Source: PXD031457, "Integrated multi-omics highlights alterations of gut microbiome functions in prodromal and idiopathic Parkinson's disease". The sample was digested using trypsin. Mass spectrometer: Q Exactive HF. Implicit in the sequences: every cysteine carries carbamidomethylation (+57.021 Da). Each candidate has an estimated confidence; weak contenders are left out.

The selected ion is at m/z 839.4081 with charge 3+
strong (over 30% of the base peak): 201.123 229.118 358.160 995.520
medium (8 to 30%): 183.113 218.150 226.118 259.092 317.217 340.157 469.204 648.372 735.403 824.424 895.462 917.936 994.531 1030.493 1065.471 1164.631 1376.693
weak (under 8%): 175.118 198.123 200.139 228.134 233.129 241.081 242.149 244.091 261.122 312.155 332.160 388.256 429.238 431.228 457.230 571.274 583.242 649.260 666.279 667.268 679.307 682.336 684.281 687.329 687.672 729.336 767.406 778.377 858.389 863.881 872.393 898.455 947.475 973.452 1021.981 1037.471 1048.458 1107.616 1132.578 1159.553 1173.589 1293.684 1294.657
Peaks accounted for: y2 +AK at 218.15, y3 +V at 317.22, y4 +A at 388.26, y6 +PY at 648.37, y7 +S at 735.40, y8 +Y at 898.46, y9 +P at 995.52, y10 +H at 1132.58, y12 +PF at 1376.69, y16²⁺ at 917.94, y18²⁺ +PQ at 1030.49, b2 +VE at 229.12, b3 +E at 358.16, b4 +V at 457.23, b6 +PQ at 682.34, y2-H2O at 200.14, y17-NH3²⁺ at 973.45, y18-NH3²⁺ at 1021.98, b7-H2O at 778.38, a2 at 201.12, PQ-CO internal at 198.12, PQ internal at 226.12, PY-CO internal at 233.13, EE-H2O internal at 241.08, AVA internal at 242.15, NE internal at 244.09, EE internal at 259.09, PY internal at 261.12, PYA internal at 332.16, PYAV internal at 431.23, PQNE internal at 469.20, PQNEN internal at 583.24, PYSPYA internal at 679.31, PFHPYS internal at 729.34
Best hit: VEEVPQNENTPFHPYSPYAVAK (firm, 99%)
PTMs: none; Elemental formula: C115H166N28O36; Theoretical neutral mass: 2515.2020 Da; Precursor error: +0.2 ppm; Cleavages seen: 13 of 21; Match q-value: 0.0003; Order not fixed by the main ion series: V1-E2, P5-Q6, N7-T10, P11-F12, P17-Y18, A21-K22
Likely co-fragmented peptide: AAIEEGIVAGGGTTYIR, 2+, precursor 839.44. Ions: y1 at 175.12, b6 at 571.27, y7 at 767.41, y8 at 824.42, y9 at 895.46, y10 at 994.53, y11 at 1107.62, y12 at 1164.63, y13 at 1293.68